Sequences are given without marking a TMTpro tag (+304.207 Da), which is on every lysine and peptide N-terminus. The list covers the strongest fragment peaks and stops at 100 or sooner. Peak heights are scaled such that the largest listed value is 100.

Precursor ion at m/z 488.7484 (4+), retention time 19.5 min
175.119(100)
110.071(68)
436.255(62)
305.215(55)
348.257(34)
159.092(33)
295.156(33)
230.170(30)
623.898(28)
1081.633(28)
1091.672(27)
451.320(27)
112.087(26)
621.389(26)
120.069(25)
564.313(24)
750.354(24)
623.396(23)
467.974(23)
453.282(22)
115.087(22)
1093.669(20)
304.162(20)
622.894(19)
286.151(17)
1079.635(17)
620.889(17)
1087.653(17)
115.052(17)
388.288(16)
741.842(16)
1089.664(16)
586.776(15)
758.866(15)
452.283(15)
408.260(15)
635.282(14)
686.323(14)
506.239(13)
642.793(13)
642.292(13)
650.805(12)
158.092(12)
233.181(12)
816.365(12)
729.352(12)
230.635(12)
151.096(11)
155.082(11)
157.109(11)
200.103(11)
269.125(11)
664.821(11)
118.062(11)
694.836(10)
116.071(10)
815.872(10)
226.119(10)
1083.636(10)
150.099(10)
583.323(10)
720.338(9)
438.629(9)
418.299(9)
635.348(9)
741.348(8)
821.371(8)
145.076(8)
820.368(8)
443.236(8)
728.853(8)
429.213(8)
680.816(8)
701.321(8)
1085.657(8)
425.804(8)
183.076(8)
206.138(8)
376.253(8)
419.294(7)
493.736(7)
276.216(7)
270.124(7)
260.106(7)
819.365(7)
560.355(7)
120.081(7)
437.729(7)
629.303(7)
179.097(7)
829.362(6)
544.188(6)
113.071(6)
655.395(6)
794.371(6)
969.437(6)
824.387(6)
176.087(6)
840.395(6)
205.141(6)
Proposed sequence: MQAQWEREERER (99%)
Modifications: only the fixed ones; Formula: C75[13C]7H131N25[15N]2O26S; Theoretical neutral mass: 1950.9655 Da; Precursor error: -0.5 ppm; Intensity explained: 36%; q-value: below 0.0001; Observed mass: 1950.964 Da
Ion assignments:
112.09  imm R-NH3
157.11  y1-H2O
158.09  y1-NH3
159.09  imm W
175.12  y1
230.64  y3++
286.15  y2-H2O
295.16  y4++
304.16  y2
305.22  tag ion
408.26  a1
429.21  y6-NH3++
436.26  b1
437.73  y6++
443.24  y3-NH3
493.74  y7-NH3++
564.31  b2
586.78  y8-NH3++
635.35  b3
650.81  y9-NH3++
686.32  y10-NH3++
694.84  y10++
701.32  y5-NH3
750.35  y11-NH3++
758.87  y11++

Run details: In terms of species, the sample is from Homo sapiens. Sample conditions: strain: LNCaP; material: nuclear lysate. Cleavage enzyme: trypsin. The instrument in this experiment was Orbitrap Exploris 480; ions were fragmented by HCD.